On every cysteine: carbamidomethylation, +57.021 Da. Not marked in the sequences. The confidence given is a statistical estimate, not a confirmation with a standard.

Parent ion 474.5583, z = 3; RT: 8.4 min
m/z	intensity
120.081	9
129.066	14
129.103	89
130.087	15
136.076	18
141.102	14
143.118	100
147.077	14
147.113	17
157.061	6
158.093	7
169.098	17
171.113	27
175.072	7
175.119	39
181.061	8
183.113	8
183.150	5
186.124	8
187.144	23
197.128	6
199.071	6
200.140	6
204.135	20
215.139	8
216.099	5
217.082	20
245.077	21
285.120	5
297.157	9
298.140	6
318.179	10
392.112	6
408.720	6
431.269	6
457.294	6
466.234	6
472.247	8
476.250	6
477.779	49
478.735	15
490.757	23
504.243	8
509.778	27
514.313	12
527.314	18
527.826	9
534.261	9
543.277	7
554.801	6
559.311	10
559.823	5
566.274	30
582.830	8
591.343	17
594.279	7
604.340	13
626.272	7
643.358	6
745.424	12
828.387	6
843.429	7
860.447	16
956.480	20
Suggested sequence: AVDEM(+15.99)N(+0.98)GKELNGK
How sure: 95%
Mods: oxidation on M5 and deamidation on N6 | Chemical formula: C57H96N16O24S | Monoisotopic mass: 1420.6504 Da | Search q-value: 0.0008 | Precursor neutral mass: 1420.653 Da
Matched peaks: 147.11 y1; 204.14 y2; 318.18 y3; 745.42 y7; 860.45 y8; 504.24 y9^2+; 626.27 y11^2+; 171.11 b2; 129.10 y1-H2O; 130.09 y1-NH3; 186.12 y2-H2O; 543.28 y5-NH3; 843.43 y8-NH3; 472.25 y9-CH4SO^2+; 594.28 y11-CH4SO^2+; 143.12 a2; 392.11 int(DEM(+15.99))

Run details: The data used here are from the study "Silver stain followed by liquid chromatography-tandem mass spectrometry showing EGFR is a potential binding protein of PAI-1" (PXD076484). The sample under study is from Homo sapiens. Proteins were digested with trypsin. Acquired on Q Exactive Plus with HCD.